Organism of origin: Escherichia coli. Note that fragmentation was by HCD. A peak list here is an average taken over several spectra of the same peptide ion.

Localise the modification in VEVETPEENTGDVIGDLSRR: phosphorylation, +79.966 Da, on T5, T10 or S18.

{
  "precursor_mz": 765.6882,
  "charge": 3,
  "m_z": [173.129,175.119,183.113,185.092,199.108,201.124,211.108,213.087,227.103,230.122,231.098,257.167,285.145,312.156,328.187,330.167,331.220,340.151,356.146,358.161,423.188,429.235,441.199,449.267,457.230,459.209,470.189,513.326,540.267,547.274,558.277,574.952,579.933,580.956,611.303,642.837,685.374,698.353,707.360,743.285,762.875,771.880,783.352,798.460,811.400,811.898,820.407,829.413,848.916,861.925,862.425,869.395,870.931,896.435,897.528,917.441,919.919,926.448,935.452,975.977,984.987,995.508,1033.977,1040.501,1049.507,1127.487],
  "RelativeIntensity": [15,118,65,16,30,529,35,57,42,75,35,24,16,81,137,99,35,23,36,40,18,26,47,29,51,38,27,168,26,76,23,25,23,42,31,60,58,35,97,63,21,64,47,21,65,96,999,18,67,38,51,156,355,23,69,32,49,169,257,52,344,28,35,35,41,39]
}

Putting the modification on S18 matches y4 at 611.303, y6 at 783.352 and y8 at 995.508; putting it on T10 does not. y4 at 611.303, y6 at 783.352 and y15(2+) at 869.395 can be matched with the modification on S18, but not with it on T5. The residue carrying it is S18: VEVETPEENTGDVIGDLS[+79.9663]RR.

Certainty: confident
Explained peaks: y1 at 175.119; TP internal at 199.108; a2 at 201.124; b2-H2O at 211.108; ET-H2O internal at 213.087; PE internal at 227.103; ET internal at 231.098; y4-H3PO4(2+) at 257.167; VET-H2O internal at 312.156; b3 at 328.187; VET internal at 330.167; y2 at 331.220; EVE-H2O internal at 340.151; PEE internal at 356.146; EVE internal at 358.161; a4 at 429.235; y8-H3PO4(2+) at 449.267; b4 at 457.230; EVET internal at 459.209; PEEN internal at 470.189; y4-H3PO4 at 513.326; b5-H2O at 540.267; b5 at 558.277; y4 at 611.303; y12-H3PO4(2+) at 642.837; y6-H3PO4 at 685.374; y13-H3PO4(2+) at 707.360; y14-H3PO4(2+) at 771.880; y6 at 783.352; y7-H3PO4 at 798.460; y15-H3PO4(2+) at 820.407; y15(2+) at 869.395; y16-H3PO4(2+) at 870.931; y7 at 896.435; y8-H3PO4 at 897.528; y16(2+) at 919.919; y17-H3PO4(2+) at 935.452; y18-H3PO4(2+) at 984.987; y8 at 995.508; y18(2+) at 1033.977; y19-H3PO4(2+) at 1049.507